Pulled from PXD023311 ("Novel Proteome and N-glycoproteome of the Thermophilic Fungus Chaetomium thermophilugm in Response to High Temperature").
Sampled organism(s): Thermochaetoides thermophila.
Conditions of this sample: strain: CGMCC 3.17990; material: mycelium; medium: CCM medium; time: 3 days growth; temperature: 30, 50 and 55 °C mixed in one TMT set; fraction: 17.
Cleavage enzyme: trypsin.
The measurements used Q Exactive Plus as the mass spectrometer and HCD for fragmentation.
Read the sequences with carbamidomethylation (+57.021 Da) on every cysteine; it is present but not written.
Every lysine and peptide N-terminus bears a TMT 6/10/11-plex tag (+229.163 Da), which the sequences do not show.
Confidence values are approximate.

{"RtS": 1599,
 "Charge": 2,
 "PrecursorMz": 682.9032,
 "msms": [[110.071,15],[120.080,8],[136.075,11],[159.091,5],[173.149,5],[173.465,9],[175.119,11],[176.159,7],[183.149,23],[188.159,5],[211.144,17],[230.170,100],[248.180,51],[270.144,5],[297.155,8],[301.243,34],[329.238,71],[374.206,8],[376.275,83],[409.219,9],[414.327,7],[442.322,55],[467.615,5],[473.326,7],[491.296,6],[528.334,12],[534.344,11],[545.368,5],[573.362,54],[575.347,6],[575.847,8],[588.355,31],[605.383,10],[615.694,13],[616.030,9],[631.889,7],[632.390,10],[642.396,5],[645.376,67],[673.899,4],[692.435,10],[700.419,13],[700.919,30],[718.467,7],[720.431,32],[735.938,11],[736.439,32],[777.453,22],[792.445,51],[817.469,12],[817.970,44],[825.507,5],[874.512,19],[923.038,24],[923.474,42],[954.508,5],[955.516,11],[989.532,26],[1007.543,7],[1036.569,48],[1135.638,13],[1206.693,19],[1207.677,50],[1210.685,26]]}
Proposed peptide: VIMFGPDK (high)
Modified residues: only the fixed ones; Elemental formula: C58[13C]8H107N11[15N]2O15S; Precursor mass error: -1.5 ppm; Share of listed intensity explained: 53%; Cleavages seen: 7 of 7; Organism: Chaetomium thermophilum; Precursor neutral mass: 1363.792 Da; Cleavage: one end was not made by the enzyme; Order taken from the database: none
Identified fragments: 120.080 = F immonium, 230.170 = intact tag, 301.243 = a1, 329.238 = b1, 376.275 = y1, 414.327 = a2, 442.322 = b2, 545.368 = a3, 573.362 = b3, 588.355 = y3, 645.376 = y4, 673.899 = parent-H2O^2, 692.435 = a4, 720.431 = b4, 777.453 = b5, 792.445 = y5, 874.512 = b6, 989.532 = b7, 1036.569 = y7